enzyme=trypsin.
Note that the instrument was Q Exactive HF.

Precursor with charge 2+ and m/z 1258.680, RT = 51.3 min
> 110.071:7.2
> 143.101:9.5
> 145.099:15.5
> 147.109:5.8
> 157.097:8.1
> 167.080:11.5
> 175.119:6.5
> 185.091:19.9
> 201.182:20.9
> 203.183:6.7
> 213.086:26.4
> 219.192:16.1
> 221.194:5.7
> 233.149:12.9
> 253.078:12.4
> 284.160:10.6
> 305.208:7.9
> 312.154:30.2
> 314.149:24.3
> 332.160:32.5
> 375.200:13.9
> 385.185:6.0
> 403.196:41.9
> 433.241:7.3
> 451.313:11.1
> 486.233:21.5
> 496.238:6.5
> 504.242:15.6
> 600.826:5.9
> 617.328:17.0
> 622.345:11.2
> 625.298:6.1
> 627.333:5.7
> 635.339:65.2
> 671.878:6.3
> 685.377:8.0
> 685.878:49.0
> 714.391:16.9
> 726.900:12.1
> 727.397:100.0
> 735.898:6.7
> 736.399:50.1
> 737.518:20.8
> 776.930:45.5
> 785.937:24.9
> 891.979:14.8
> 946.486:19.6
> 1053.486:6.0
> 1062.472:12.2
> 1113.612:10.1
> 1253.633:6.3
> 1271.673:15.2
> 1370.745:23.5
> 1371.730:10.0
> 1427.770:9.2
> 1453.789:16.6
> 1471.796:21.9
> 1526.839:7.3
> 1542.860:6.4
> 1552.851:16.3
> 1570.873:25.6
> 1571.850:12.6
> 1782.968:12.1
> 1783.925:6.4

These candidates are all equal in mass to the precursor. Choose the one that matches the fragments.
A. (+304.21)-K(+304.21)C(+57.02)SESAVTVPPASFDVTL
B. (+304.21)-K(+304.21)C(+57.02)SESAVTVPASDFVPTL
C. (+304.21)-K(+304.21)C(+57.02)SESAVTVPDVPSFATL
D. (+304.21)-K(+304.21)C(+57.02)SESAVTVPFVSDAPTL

Which one? C, (+304.21)-K(+304.21)C(+57.02)SESAVTVPDVPSFATL.

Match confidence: 99%
Matched peaks:
- y(2), 233.149
- y(6), 635.339
- y(9), 946.486
- b(1), 737.518
- b(4), 1113.612
- b(6), 1271.673
- b(7), 1370.745
- b(8), 1471.796
- b(9), 1570.873
- b(9)++, 785.937
- b(11), 1782.968
- b(11)++, 891.979
- y(4)-H2O, 433.241
- y(6)-H2O, 617.328
- b(8)-H2O, 1453.789
- b(9)-H2O, 1552.851
- b(9)-H2O++, 776.930
- VPS internal, 284.160
- VPD internal, 312.154
- PSF-H2O internal, 314.149
- PSF internal, 332.160
- PSFA internal, 403.196
- PDVPS internal, 496.238
- PSFAT internal, 504.242